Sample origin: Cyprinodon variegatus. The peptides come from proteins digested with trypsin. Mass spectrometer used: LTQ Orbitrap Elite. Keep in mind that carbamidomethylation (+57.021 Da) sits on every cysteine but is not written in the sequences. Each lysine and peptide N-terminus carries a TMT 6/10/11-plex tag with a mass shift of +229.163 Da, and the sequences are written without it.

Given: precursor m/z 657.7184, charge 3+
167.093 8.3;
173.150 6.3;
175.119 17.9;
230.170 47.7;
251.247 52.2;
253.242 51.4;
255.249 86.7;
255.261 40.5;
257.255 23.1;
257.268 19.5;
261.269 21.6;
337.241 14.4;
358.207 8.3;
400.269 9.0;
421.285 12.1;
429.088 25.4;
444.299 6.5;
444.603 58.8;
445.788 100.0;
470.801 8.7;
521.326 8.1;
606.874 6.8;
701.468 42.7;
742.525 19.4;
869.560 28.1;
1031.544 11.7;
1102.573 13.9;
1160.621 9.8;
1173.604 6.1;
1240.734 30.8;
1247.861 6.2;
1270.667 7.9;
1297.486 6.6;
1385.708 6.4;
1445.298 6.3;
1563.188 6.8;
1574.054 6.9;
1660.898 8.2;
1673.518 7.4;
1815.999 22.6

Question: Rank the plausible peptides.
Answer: KNPAATAQLENTVR
Est. probability: 99%

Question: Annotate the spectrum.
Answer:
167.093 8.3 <none>;
173.150 6.3 <none>;
175.119 17.9 <y1>;
230.170 47.7 <intact tag>;
251.247 52.2 <none>;
253.242 51.4 <none>;
255.249 86.7 <none>;
255.261 40.5 <none>;
257.255 23.1 <none>;
257.268 19.5 <none>;
261.269 21.6 <none>;
337.241 14.4 <none>;
358.207 8.3 <y3-NH3>;
400.269 9.0 <none>;
421.285 12.1 <none>;
429.088 25.4 <none>;
444.299 6.5 <none>;
444.603 58.8 <none>;
445.788 100.0 <none>;
470.801 8.7 <b5^2>;
521.326 8.1 <b6^2>;
606.874 6.8 <none>;
701.468 42.7 <b2>;
742.525 19.4 <none>;
869.560 28.1 <b4>;
1031.544 11.7 <y9>;
1102.573 13.9 <y10>;
1160.621 9.8 <none>;
1173.604 6.1 <y11>;
1240.734 30.8 <b8>;
1247.861 6.2 <none>;
1270.667 7.9 <y12>;
1297.486 6.6 <none>;
1385.708 6.4 <none>;
1445.298 6.3 <none>;
1563.188 6.8 <none>;
1574.054 6.9 <none>;
1660.898 8.2 <none>;
1673.518 7.4 <none>;
1815.999 22.6 <none>